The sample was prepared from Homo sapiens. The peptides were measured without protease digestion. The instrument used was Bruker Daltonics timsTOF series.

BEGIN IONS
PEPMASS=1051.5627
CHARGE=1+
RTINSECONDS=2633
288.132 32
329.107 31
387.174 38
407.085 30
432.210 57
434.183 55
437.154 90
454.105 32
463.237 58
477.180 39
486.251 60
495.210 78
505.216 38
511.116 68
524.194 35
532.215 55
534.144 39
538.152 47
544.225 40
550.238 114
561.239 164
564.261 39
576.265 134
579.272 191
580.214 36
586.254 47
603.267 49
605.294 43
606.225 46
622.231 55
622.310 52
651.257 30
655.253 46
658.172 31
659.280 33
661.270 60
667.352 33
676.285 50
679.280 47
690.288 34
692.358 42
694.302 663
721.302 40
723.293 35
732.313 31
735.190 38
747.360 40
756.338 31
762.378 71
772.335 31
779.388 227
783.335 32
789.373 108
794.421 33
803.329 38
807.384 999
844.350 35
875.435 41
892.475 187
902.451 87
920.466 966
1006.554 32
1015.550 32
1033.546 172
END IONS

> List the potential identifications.
KESSFDIIL - confident

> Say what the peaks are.
b7 (807.384), b8 (920.466), b6 (694.302), a7 (779.388), b5 (579.272), a8 (892.475), prec-H2O (1033.546), b7-H2O (789.373), b8-H2O (902.451), b4 (432.210), b6-H2O (676.285), y7 (794.421)

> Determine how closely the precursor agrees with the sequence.
Theoretical m/z 1051.5670; mass error -4.1 ppm.